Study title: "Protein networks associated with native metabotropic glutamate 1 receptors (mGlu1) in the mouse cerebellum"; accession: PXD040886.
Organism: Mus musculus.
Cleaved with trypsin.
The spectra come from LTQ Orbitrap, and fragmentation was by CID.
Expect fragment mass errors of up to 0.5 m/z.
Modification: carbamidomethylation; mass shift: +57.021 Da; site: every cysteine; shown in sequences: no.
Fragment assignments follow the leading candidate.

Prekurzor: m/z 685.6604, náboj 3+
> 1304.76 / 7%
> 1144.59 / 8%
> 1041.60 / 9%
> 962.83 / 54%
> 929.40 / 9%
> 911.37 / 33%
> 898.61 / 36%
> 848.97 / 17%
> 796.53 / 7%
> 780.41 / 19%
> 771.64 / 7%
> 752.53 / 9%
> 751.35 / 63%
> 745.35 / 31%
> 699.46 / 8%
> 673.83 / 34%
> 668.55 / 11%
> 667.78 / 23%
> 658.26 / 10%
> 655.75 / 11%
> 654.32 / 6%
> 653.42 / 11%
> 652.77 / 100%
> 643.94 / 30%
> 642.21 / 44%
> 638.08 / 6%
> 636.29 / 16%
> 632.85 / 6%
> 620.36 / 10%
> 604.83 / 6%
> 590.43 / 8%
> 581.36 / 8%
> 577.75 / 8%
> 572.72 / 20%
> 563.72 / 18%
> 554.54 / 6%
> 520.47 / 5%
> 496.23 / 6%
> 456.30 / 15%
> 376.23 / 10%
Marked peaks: y4 496.23, y7 751.35, y7++ 376.23, y8 911.37, y9++ 520.47, y12++ 655.75, y13++ 699.46, b5 658.26, b6 745.35, b8 929.40, b10 1144.59, b10++ 572.72, b11++ 652.77, b14++ 780.41, b15++ 848.97, b16++ 898.61, b17++ 962.83, b17+++ 642.21, y6-H2O 636.29, b11-H2O++ 643.94, y8++ or b8-H2O++ 456.30, y10++ or b10-H2O++ 563.72, y7 13C 752.53
First choice: RQPEFSPSSQCPSAHVQL - 99%
Molecular formula: C87H135N27O29S | Matched intensity: 77% | Bonds covered: 10 of 17 | Neutral mass: 2053.959 Da | Stretches of unproven order: R1-F5, P7-S8, P12-A14